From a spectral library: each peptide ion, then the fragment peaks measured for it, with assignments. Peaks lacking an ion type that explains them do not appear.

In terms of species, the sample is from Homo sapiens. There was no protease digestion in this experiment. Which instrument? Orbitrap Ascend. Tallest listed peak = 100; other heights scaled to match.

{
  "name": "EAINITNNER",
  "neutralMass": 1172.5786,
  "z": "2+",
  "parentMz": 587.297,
  "mass": [173.093, 175.120, 201.088, 410.205, 428.216, 532.248, 633.295, 746.379, 843.402, 860.422, 973.517],
  "rel": [14, 13, 11, 8, 8, 15, 100, 28, 11, 82, 8],
  "ann": ["a2", "y1", "b2", "b4-H2O", "b4", "y4", "y5", "y6", "y7-NH3", "y7", "y8"]
}
Chance of being right: 99%

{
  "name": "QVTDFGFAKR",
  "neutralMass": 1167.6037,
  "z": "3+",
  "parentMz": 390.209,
  "mass": [120.081, 175.120, 189.087, 217.083, 289.674, 374.251, 426.197, 521.321, 578.341, 630.286, 725.414, 941.481],
  "rel": [84, 25, 12, 12, 14, 26, 31, 14, 58, 15, 100, 20],
  "ann": ["imm. F", "y1", "internal TD-CO", "internal TD", "y5++", "y3", "b4-H2O", "y4", "y5", "b6-H2O", "y6", "y8"]
}
Chance of being right: 99%

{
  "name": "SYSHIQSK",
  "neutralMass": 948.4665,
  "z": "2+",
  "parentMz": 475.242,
  "mass": [110.071, 129.102, 130.086, 136.076, 147.113, 197.103, 216.134, 223.108, 225.099, 234.145, 251.103, 338.135, 338.182, 341.188, 344.194, 345.176, 362.204, 457.184, 457.275, 560.283, 588.279, 612.346, 681.369, 698.325, 699.379, 716.339, 803.370, 862.441, 949.473],
  "rel": [6, 10, 4, 9, 4, 2, 5, 79, 7, 11, 7, 2, 6, 5, 4, 7, 11, 2, 2, 3, 4, 27, 4, 2, 100, 5, 3, 15, 78],
  "ann": ["imm. H", "y1-H2O", "y1-NH3", "imm. Y", "y1", "internal SH-CO", "y2-H2O", "a2", "internal SH", "y2", "b2", "b3", "internal SHI", "y6-H2O++", "y3-H2O", "y3-NH3", "y3", "b4-H2O", "y4-H2O", "a5", "b5", "y5", "y6-H2O", "b6-H2O", "y6", "b6", "b7", "y7", "parent"]
}
Chance of being right: 99%

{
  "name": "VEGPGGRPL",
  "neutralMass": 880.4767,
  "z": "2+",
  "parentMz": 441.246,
  "mass": [201.124, 229.119, 499.299, 596.351, 653.375, 782.418],
  "rel": [43, 15, 32, 52, 100, 11],
  "ann": ["a2", "b2", "y5", "y6", "y7", "y8"]
}
Chance of being right: 99%